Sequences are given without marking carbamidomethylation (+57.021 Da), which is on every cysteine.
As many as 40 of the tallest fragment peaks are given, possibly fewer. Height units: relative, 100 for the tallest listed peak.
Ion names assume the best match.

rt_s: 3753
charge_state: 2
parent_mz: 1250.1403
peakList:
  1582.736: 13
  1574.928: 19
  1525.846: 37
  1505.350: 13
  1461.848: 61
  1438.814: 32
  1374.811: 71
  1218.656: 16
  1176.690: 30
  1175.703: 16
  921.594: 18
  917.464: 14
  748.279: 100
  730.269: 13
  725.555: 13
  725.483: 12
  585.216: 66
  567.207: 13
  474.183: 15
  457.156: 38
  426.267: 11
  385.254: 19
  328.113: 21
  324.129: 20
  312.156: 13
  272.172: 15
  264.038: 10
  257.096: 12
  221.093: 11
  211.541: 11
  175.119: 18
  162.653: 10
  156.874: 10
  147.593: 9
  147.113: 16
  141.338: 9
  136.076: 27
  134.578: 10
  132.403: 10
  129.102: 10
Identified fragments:
Y immonium	136.076
y1+	175.119
y2+	272.172
b3+	328.113
y3+	385.254
b4+	457.156
b5-H2O+	567.207
b5+	585.216
b6-H2O+	730.269
b6+	748.279
y9-CH4SO+	921.594
y14-CH4SO+	1374.811
y14+	1438.814
y15-CH4SO+	1461.848
y15+	1525.846
y16-CH4SO+	1574.928
Likeliest peptide: [+26.0157]-EGDEQYLISPGALDM[+15.9949]GGLLILPR
Match probability: 35%
Not ruled out: [+26.0157]-EGDEQYLISP[+15.9949]GALDMGGLLILPR 5%; something unlisted 60%
The site of the modification is ambiguous.
Precursor neutral mass: 2498.266 Da

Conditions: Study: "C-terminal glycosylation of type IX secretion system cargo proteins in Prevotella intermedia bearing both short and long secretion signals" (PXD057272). Organism of origin: Prevotella intermedia ATCC 25611 = DSM 20706. Sample details: strain: ATCC 25611; medium: brain-heart infusion and tryptic soy broth with hemin, vitamin K and cysteine; time: 24 h growth. The sample was digested using trypsin. The instrument in this experiment was Orbitrap Fusion Lumos.